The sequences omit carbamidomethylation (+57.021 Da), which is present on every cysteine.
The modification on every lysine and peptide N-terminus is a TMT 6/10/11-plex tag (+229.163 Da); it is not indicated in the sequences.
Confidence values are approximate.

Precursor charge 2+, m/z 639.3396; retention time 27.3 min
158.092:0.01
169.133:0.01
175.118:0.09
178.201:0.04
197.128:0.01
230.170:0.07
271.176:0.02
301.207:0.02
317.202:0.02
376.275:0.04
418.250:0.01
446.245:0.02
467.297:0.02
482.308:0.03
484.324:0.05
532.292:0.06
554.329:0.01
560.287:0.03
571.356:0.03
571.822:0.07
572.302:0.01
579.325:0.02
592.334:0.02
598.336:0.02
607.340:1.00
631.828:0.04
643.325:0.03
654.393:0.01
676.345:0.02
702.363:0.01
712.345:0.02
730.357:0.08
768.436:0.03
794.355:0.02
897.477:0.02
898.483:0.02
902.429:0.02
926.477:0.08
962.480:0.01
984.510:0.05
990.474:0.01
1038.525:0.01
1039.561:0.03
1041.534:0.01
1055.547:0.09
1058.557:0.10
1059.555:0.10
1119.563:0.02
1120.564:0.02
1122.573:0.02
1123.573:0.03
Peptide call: SENM[Oxidation]SPVLR, very strong
Error: -0.1 ppm
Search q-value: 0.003
Protein: FAS-associated death domain protein (Fadd, Q61160)
Location: 187-195
Taxon: Mus musculus
Observed mass: 1276.665 Da
Peak identities:
158.092:0.01 y1-NH3
169.133:0.01 ?
175.118:0.09 y1
178.201:0.04 ?
197.128:0.01 ?
230.170:0.07 cleaved tag
271.176:0.02 y2-NH3
301.207:0.02 ?
317.202:0.02 b1
376.275:0.04 ?
418.250:0.01 a2
446.245:0.02 b2
467.297:0.02 y4-NH3
482.308:0.03 ?
484.324:0.05 y4
532.292:0.06 a3
554.329:0.01 y5-NH3
560.287:0.03 b3
571.356:0.03 y5
571.822:0.07 ?
572.302:0.01 ?
579.325:0.02 ?
592.334:0.02 ?
598.336:0.02 ?
607.340:1.00 precursor-CH4SO(2+)
631.828:0.04 ?
643.325:0.03 b4-CH4SO
654.393:0.01 y6-CH4SO
676.345:0.02 ?
702.363:0.01 ?
712.345:0.02 ?
730.357:0.08 b5-CH4SO
768.436:0.03 y7-CH4SO
794.355:0.02 b5
897.477:0.02 y8-CH4SO
898.483:0.02 y8-CH4SO M+1
902.429:0.02 ?
926.477:0.08 b7-CH4SO
962.480:0.01 a7
984.510:0.05 ?
990.474:0.01 b7
1038.525:0.01 ?
1039.561:0.03 b8-CH4SO
1041.534:0.01 ?
1055.547:0.09 ?
1058.557:0.10 ?
1059.555:0.10 ?
1119.563:0.02 ?
1120.564:0.02 ?
1122.573:0.02 ?
1123.573:0.03 ?

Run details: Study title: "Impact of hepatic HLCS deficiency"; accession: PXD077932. Taxon: Mus musculus. Conditions of this sample: run type: fraction series; material: liver; genotype: Hlcs floxed; time: 24 h fasted; tmt mix: eGFP-injected control and iCre-injected Hlcs liver knockout; fraction: 8. Proteins were subjected to digestion with trypsin. The mass spectrometer used was Orbitrap Fusion Lumos, with HCD as the fragmentation method.